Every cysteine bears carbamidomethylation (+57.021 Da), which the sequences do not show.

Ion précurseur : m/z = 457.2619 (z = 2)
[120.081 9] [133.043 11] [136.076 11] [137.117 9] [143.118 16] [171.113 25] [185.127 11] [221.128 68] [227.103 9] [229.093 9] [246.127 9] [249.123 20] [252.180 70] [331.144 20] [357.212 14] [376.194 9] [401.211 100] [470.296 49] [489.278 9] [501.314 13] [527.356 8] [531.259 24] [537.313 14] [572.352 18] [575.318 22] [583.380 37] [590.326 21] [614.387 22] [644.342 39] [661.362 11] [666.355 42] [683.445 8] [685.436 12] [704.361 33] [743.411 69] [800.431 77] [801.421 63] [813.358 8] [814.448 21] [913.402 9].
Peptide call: IGCIITAR[Label:13C(6)15N(4)]
Confidence: 0.99
Molecular formula: C32[13C]6H70N8[15N]4O11S | Mass error: +0.2 ppm | Organism: Homo sapiens
Marked peaks: [(133.043, "C(cam) immonium"), (143.118, "a2"), (171.113, "b2"), (185.127, "y1"), (331.144, "b3"), (357.212, "y3"), (470.296, "y4"), (583.380, "y5"), (743.411, "y6"), (800.431, "y7")]

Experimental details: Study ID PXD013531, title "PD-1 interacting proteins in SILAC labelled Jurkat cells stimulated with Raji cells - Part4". The sample under study is from Homo sapiens. The sample: strain: Jurkat T cells with heavy-labelled Raji B cells; material: PD-1-OST affinity-purified complexes from cell lysate; extract: Strep-Tactin affinity purification. The protein sample was treated with trypsin for digestion. Instrument used: Orbitrap Fusion Lumos. Multiply charged fragments may be listed at their singly charged m/z, since the data were charge-deconvoluted.